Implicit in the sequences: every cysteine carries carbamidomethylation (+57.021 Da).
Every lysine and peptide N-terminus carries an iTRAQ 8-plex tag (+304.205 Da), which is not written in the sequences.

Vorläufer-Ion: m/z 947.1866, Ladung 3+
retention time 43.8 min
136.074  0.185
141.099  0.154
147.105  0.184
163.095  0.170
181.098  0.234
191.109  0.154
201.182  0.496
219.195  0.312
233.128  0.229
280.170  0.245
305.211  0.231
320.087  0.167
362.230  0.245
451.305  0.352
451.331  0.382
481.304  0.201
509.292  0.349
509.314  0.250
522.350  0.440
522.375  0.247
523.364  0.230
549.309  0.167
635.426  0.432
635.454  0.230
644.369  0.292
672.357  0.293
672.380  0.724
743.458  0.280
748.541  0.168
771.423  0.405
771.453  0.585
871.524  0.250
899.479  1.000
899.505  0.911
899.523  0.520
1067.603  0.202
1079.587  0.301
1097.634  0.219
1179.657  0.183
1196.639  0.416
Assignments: 136.074 immonium Y | 305.211 cleaved tag | 320.087 int DGM[+15.9949] | 362.230 b1 | 451.305 y1 | 481.304 a2 | 509.292 b2 | 522.350 y2 | 635.426 y3 | 644.369 a3 | 672.357 b3 | 771.423 b4 | 899.479 b5 | 1067.603 y7 | 1079.587 b7-H2O | 1196.639 b8
Candidates, best first:
1) GFYVQPTVFSNVEDGM[+15.9949]LIAK (0.90)
Mods: oxidation on M16 | Elemental formula: C116[13C]14H203N29[15N]2O37S | Calculated monoisotopic mass: 2838.5087 Da | Precursor mass error: +10.3 ppm | Matched intensity: 42% | Bond coverage: 10 of 19 | Neutral mass: 2838.538 Da | Order not fixed by the main ion series: P6-V8, F9-E13, D14-L17

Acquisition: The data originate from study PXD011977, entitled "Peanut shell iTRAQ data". The sample was obtained from Arachis hypogaea. Sample details: run type: fraction series; material: shell; extract: high-pH reversed-phase peptide fraction; itraq channels: mixed treatment conditions. The peptides come from proteins digested with trypsin. Spectrometer: TripleTOF 5600.